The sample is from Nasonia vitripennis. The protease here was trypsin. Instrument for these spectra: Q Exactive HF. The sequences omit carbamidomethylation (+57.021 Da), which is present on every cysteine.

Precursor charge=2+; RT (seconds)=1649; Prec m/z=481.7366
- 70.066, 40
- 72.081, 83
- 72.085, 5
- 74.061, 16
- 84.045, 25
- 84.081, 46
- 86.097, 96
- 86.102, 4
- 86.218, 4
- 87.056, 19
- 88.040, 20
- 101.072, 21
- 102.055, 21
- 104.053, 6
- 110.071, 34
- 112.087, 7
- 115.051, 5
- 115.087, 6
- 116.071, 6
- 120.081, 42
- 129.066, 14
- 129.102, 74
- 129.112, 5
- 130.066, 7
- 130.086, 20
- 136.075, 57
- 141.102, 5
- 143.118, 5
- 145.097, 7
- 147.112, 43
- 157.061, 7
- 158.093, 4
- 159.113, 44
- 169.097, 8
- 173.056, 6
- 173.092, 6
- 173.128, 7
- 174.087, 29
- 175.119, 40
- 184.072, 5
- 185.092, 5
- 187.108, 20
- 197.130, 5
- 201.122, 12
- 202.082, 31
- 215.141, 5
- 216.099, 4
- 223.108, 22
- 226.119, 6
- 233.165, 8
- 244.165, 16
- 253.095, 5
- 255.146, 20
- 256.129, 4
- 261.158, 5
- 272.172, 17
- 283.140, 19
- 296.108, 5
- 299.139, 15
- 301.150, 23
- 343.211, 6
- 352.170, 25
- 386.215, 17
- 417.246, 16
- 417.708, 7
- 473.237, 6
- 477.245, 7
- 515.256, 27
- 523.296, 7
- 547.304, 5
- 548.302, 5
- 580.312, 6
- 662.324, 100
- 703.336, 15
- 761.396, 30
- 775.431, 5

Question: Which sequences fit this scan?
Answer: NSVFENPR
Match confidence: 99%

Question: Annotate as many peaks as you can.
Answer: Imm-P = 70.066 | Imm-V = 72.081 | Imm-E-18 = 84.045 | a1 = 87.056 | Imm-E = 102.055 | Imm-R-17 = 112.087 | Imm-F = 120.081 | Imm-R = 129.112 | y1-17 = 158.093 | a2 = 174.087 | y1 = 175.119 | b2-18 = 184.072 | b2 = 202.082 | y2-17 = 255.146 | y2 = 272.172 | b3-18 = 283.140 | b3 = 301.150 | y3 = 386.215 | y4 = 515.256 | y5 = 662.324 | y6 = 761.396

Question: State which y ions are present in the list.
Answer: y1, y2, y3, y4, y5 and y6.

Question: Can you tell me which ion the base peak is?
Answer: The m/z 662.324 peak is y5, meaning the last 5 residues (FENPR), charge 1+.

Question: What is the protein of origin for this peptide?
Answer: Hypoxia up-regulated protein 1 (A0A7M7H442), residues 292 to 299 (shared; other genes: 2).